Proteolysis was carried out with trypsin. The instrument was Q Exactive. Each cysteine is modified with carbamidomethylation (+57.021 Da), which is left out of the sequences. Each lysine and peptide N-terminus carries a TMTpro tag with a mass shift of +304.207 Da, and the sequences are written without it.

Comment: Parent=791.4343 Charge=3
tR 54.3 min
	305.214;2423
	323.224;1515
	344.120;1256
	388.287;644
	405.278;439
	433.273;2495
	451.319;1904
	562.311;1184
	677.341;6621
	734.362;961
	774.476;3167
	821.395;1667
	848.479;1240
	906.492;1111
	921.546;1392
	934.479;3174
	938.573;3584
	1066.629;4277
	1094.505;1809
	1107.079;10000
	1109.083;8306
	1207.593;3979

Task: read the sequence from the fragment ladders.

The precursor has m/z 791.4343 and charge 3+, which gives a neutral mass of 2371.281 Da.

y series from the C-terminal end, starting value H2O + H+ (19.018):
y1 451.319: +432.301 = K(+304.21)
y? 938.573: +487.254 = unidentified residues
y? 1066.629: +128.056 = Q
Taking the last y ion from MH+ leaves 1305.66 = unidentified residues

b ladder, read from the N-terminal end, beginning with a proton (1.007):
b1 433.273: +432.266 = Q with the terminal +304.21
b2 562.311: +129.038 = E
b3 677.341: +115.030 = D
b4 734.362: +57.021 = G
b5 821.395: +87.033 = S
b6 934.479: +113.084 = L/I
b7 1094.505: +160.026 = C(+57.02)
b8 1207.593: +113.088 = L/I

b 1207.593 plus y 1066.629 differs from the neutral mass plus two protons by 99.07 = V

From these steps alone: QEDGSLCLVQ{487.254}K. Read L as L or I.

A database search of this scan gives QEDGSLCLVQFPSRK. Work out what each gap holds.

487.254: FPSR, 487.254 by calculation
Peptide mass: 2371.282 Da (calculated).

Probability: 99%
Identified fragments:
intact tag: 305.21
a1: 405.28
b1: 433.27
y1: 451.32
b2: 562.31
b3: 677.34
b4: 734.36
y4-NH3: 774.48
b5: 821.40
y12 2+: 848.48
y5-NH3: 921.55
b6: 934.48
y5: 938.57
y6: 1066.63
b7: 1094.51
b8: 1207.59